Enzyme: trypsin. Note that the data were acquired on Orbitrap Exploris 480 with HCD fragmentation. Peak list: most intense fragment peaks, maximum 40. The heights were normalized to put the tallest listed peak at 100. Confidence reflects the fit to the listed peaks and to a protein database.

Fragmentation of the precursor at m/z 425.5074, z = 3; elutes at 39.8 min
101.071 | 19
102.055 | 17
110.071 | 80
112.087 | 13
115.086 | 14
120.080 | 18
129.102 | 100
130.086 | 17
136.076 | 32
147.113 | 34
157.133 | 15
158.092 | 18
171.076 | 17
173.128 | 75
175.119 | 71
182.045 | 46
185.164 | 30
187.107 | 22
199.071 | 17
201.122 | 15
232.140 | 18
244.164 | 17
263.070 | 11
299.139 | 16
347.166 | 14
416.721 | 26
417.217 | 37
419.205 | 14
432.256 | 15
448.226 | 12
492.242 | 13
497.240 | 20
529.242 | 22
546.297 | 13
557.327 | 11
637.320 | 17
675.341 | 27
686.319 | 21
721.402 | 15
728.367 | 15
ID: DM[Oxidation]YYTTHDGR [0.99]
Elemental formula: C53H75N15O20S
Mass error: -2.3 ppm
Intensity explained: 29%
Residues the ladder does not order: D1-M2, T5-H7
Fragment annotation:
| m/z | ion |
|---|---|
| 110.071 | Imm-H |
| 112.087 | Imm-R-NH3 |
| 136.076 | Imm-Y |
| 158.092 | y1-NH3 |
| 175.119 | y1 |
| 199.071 | b2-CH4SO |
| 232.140 | y2 |
| 263.070 | b2 |
| 347.166 | y3 |
| 686.319 | y6 |